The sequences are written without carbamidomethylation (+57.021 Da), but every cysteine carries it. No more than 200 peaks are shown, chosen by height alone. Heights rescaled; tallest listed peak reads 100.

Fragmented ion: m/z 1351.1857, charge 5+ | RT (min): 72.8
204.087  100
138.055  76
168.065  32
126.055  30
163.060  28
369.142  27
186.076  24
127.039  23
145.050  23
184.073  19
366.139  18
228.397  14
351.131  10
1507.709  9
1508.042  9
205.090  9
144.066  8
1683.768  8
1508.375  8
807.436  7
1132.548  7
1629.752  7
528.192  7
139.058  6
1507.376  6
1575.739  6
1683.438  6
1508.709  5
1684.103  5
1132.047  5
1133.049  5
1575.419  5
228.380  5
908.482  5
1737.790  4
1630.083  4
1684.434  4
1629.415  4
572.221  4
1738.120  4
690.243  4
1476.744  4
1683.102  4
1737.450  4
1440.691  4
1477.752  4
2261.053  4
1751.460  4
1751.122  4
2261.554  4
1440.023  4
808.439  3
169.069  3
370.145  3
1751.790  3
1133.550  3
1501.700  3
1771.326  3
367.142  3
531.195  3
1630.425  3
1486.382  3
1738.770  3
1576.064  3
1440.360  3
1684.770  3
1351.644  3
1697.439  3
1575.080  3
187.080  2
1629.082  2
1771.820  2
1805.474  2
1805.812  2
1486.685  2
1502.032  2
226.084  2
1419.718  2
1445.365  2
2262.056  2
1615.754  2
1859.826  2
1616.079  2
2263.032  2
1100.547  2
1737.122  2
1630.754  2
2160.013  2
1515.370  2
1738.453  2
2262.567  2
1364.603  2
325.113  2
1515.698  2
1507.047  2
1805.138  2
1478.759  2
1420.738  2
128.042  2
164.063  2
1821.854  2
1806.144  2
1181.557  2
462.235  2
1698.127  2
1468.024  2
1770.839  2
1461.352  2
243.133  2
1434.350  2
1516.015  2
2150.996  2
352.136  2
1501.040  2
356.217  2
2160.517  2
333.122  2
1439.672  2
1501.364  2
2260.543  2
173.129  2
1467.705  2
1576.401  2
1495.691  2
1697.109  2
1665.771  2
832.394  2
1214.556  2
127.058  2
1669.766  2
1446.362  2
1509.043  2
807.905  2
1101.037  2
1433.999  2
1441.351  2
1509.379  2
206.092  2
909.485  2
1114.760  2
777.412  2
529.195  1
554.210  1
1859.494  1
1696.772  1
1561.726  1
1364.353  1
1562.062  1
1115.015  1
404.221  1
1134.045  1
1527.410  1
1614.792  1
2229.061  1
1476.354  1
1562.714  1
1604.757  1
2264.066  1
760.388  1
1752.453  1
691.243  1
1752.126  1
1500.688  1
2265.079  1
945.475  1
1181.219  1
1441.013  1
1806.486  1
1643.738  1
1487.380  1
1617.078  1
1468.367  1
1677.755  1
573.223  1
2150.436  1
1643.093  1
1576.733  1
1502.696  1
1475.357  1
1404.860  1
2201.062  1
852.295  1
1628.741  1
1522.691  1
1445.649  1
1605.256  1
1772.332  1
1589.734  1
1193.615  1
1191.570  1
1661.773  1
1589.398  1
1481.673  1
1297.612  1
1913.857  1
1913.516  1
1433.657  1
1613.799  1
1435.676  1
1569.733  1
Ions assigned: no assignments
Sequence: no reliable match

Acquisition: Species in the dataset: Spodoptera frugiperda and Trichoplusia ni. The sample: strain: Sf9; material: whole cell lysate; medium: IPL-41 medium without additives; time: 4 days; extract: tryptic glycopeptides, IP-HILIC enriched; fraction: IP-HILIC fraction 35. Cleaved with trypsin. Measured on Orbitrap Exploris 480.